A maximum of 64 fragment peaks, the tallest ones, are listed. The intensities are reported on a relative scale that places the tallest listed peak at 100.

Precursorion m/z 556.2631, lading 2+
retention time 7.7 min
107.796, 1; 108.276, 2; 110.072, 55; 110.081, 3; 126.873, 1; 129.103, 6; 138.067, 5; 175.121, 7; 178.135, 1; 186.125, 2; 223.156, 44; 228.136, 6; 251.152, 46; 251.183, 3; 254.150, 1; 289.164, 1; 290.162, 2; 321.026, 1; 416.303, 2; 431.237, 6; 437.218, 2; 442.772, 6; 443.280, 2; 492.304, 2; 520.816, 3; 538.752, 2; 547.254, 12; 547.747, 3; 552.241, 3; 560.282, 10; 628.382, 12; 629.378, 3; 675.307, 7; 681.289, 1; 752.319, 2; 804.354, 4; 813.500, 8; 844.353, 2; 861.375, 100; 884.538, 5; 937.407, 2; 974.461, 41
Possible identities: {"HLGEDEAANR": "99%"}
Calculated monoisotopic mass: 1110.5054 Da
Precursor mass error: +5.6 ppm
Bonds covered: 9 of 9
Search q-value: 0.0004
From protein: Isocitrate dehydrogenase (NAD+) (SAMN02745219_02406, A0A1M6ISS6)
Location: 287-296
Cleavage: one end was not made by the enzyme
Explained peaks: 175.121 [y1] | 289.164 [y2] | 431.237 [y4] | 560.282 [y5] | 675.307 [y6] | 804.354 [y7] | 861.375 [y8] | 974.461 [y9] | 251.152 [b2] | 437.218 [b4] | 552.241 [b5] | 681.289 [b6] | 752.319 [b7] | 937.407 [b9] | 844.353 [y8-NH3] | 290.162 [b3-H2O] | 223.156 [a2] | 547.254 [parent-H2O++] | 547.747 [parent-NH3++] | 110.072 [immonium H]

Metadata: This one is from Desulfofundulus sp. TPOSR. Recorded for this sample: strain: TPOSR (DSM 110707); genome: GCF_011393055.1; material: cells; treatment: methanol (20 mM) as electron donor; time: mid-exponential phase. The protein sample was treated with trypsin for digestion. Spectra were acquired by HCD fragmentation; the instrument was Orbitrap Exploris 480.